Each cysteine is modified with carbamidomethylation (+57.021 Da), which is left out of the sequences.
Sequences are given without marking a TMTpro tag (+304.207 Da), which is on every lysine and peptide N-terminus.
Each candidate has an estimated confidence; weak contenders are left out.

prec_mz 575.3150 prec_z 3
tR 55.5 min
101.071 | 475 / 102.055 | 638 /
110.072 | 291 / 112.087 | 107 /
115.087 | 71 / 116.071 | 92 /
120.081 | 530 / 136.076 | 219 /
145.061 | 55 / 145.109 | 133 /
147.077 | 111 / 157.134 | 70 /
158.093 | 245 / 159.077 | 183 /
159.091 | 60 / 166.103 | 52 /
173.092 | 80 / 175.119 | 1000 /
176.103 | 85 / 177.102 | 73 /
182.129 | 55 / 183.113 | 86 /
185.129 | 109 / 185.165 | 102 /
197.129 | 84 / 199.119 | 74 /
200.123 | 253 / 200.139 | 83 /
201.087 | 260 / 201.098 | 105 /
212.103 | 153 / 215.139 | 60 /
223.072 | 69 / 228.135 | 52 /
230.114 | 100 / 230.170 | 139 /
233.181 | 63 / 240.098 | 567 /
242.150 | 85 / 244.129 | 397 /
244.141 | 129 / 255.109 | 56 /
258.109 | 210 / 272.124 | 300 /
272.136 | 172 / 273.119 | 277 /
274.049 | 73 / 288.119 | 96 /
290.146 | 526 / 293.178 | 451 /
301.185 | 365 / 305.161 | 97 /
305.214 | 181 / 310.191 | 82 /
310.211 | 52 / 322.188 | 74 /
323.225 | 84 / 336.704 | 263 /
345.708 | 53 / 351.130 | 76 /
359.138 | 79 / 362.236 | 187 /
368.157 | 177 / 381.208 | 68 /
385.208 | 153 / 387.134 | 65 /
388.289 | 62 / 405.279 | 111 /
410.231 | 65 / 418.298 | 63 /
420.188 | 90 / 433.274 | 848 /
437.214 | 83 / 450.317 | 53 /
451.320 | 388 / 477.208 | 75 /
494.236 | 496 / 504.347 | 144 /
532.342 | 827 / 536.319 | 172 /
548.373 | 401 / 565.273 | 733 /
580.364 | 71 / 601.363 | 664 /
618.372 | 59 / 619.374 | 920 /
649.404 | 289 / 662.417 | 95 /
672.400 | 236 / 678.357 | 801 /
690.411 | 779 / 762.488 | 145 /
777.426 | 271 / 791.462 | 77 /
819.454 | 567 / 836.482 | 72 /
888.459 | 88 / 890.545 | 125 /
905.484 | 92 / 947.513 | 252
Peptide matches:
- GAVSAEQVIAGFN[Deamidated]R, 0.98
Modified residues: deamidation on N13; Theoretical neutral mass: 1722.9225 Da; Precursor error: +0.4 ppm; Protein: Prefoldin subunit 2 (PFDN2, Q9UHV9); Position in protein: 19-32; Organism: Homo sapiens; Neutral mass: 1722.923 Da
Fragment ions: Q immonium (101.07), E immonium (102.06), R-NH3 immonium (112.09), F immonium (120.08), internal-IA-CO (157.13), y_1-NH3 (158.09), internal-SA (159.08), internal-AE-CO (173.09), y_1 (175.12), internal-IA (185.13), internal-QV-CO (200.14), internal-AE (201.09), internal-QV (228.14), internal-EQ-CO (230.11), internal-EQ-H2O (240.10), internal-IAG (242.15), internal-EQ (258.11), y_2-H2O (272.14), y_2-NH3 (273.12), internal-SAE (288.12), y_2 (290.15), tag ion (305.21), b_1 (362.24), a_2 (405.28), y_3-NH3 (420.19), b_2 (433.27), y_3 (437.21), y_4-NH3 (477.21), y_4 (494.24), a_3 (504.35), b_3 (532.34), y_5 (565.27), b_4-H2O (601.36), b_4 (619.37), a_5 (662.42), b_5-H2O (672.40), y_6 (678.36), b_5 (690.41), y_7 (777.43), a_6 (791.46), b_6 (819.45), y_8-NH3 (888.46), y_8 (905.48), b_7 (947.51)

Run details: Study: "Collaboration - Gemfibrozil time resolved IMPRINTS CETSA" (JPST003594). The origin of the sample is Homo sapiens. PC3 cells treated with gemfibrozil or DMSO, heat-challenged at several temperatures, soluble proteins digested, TMT16 labelled and pooled per temperature, fractionated offline, analysed on a Q Exactive. Sample details: strain: PC3; fraction: 7. Protease used: trypsin. Which instrument and fragmentation? Q Exactive and HCD.